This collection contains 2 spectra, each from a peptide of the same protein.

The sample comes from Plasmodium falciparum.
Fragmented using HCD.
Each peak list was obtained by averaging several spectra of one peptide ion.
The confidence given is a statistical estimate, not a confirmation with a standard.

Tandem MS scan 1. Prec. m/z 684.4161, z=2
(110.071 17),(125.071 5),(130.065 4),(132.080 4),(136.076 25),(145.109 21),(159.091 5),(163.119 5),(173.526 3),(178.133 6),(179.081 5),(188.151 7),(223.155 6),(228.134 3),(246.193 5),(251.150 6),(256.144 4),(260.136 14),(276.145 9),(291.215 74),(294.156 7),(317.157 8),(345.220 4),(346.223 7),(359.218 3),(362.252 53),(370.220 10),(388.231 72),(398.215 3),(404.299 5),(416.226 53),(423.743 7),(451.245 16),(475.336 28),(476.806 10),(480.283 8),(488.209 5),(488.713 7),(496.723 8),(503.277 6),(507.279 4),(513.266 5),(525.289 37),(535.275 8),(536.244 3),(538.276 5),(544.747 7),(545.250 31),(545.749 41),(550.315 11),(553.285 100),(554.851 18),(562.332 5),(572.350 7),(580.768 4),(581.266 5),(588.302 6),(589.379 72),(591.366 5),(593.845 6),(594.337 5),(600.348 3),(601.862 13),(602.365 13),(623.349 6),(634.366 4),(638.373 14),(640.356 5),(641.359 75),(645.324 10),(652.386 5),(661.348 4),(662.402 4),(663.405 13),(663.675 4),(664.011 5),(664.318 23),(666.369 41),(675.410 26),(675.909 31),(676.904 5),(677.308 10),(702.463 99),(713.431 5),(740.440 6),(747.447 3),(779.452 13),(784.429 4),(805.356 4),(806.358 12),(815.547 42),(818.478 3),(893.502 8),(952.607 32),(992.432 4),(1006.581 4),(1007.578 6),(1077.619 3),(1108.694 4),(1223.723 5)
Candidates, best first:
- (+144.10)-DGVHIINLAK(+144.10), 0.99
Fragment assignments:
291.215	y1
362.252	y2
475.336	y3
589.379	y4
702.463	y5
815.547	y6
952.607	y7
476.806	y7++
1108.694	y9
554.851	y9++
260.136	b1
317.157	b2
416.226	b3
553.285	b4
666.369	b5
779.452	b6
893.502	b7
1006.581	b8
1077.619	b9
572.350	y4-NH3
398.215	b3-H2O
535.275	b4-H2O
388.231	a3
525.289	a4
638.373	a5
675.410	precursor-H2O++
675.909	precursor-NH3++
223.155	internal HI-CO
228.134	internal IN
251.150	internal HI
294.156	internal GVH
110.071	imm H
145.109	tag ion

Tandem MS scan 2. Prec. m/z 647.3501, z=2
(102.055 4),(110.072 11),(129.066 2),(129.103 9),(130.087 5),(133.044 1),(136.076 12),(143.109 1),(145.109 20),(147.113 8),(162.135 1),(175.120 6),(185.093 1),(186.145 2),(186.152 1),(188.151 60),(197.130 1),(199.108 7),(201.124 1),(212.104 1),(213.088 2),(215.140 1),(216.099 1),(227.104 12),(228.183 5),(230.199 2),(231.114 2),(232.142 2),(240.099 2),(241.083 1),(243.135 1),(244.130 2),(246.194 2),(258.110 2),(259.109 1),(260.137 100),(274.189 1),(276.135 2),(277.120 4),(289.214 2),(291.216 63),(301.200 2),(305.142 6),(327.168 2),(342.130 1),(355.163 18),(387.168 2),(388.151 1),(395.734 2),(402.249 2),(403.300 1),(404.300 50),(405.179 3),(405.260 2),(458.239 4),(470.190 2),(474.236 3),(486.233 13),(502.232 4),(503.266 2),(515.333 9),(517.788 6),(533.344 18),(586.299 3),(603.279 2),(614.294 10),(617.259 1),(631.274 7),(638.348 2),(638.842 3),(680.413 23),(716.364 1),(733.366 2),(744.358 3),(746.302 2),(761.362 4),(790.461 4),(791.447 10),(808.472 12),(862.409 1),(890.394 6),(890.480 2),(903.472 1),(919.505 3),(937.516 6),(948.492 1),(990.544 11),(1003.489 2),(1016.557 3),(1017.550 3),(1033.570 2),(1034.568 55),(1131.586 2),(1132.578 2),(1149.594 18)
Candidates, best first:
- (+144.10)-DPEQFELK(+144.10), 0.99
Fragment assignments:
291.216	y1
404.300	y2
533.344	y3
680.413	y4
808.472	y5
937.516	y6
1034.568	y7
517.788	y7++
260.137	b1
486.233	b3
614.294	b4
761.362	b5
1003.489	b7
274.189	y1-NH3
515.333	y3-H2O
790.461	y5-H2O
791.447	y5-NH3
395.734	y5-H2O++
919.505	y6-H2O
1016.557	y7-H2O
1017.550	y7-NH3
232.142	a1
458.239	a3
586.299	a4
733.366	a5
638.348	precursor-H2O++
638.842	precursor-NH3++
199.108	internal PE-CO
215.140	internal EL-CO
227.104	internal PE
240.099	internal EQ-H2O
243.135	internal EL
258.110	internal EQ
259.109	internal FE-H2O
276.135	internal QF
277.120	internal FE
355.163	internal PEQ
387.168	internal EQF-H2O
405.179	internal EQF
502.232	internal PEQF
631.274	internal PEQFE
744.358	internal PEQFEL
102.055	imm E
145.109	tag ion

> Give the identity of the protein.
Small ribosomal subunit protein uS2 (RPS2, Q8IJD4).

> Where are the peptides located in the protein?
DGVHIINLAK (43-52), DPEQFELK (205-212).

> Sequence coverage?
The peptides cover 18 of the 263 residues, i.e. 7%.